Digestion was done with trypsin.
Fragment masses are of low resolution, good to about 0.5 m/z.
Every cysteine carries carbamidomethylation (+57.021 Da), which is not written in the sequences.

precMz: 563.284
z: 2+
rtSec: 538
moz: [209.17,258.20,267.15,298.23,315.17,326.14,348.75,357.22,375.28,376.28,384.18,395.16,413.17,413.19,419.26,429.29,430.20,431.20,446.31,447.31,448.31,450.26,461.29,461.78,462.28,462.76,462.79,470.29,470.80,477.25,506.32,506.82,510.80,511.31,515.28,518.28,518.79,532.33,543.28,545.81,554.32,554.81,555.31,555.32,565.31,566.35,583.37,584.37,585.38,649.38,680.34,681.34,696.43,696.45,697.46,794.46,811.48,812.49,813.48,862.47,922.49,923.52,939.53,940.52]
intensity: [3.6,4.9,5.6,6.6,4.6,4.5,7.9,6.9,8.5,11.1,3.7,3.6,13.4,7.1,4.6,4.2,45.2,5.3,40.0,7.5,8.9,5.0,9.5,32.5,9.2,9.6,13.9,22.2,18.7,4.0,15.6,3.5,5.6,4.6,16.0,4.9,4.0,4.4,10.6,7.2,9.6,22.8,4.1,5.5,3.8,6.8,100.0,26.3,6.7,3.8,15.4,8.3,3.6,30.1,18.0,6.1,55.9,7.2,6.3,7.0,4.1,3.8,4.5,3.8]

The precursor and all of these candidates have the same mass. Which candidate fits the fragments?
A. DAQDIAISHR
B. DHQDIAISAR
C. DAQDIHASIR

DAQDIHASIR (C).

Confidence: 99%
Matched peaks:
  375.28 y3
  446.31 y4
  583.37 y5
  696.45 y6
  348.75 y6^2
  811.48 y7
  939.53 y8
  470.29 y8^2
  315.17 b3
  430.20 b4
  543.28 b5
  680.34 b6
  376.28 b7^2
  357.22 y3-18
  429.29 y4-17
  565.31 y5-18
  566.35 y5-17
  794.46 y7-17
  922.49 y8-17
  461.29 y8-18^2
  298.23 b3-17
  413.17 b4-17
  515.28 a5
  554.32 parent-18^2
  431.20 b4+i
  447.31 y4+i
  584.37 y5+i
  681.34 b6+i
  697.46 y6+i
  812.49 y7+i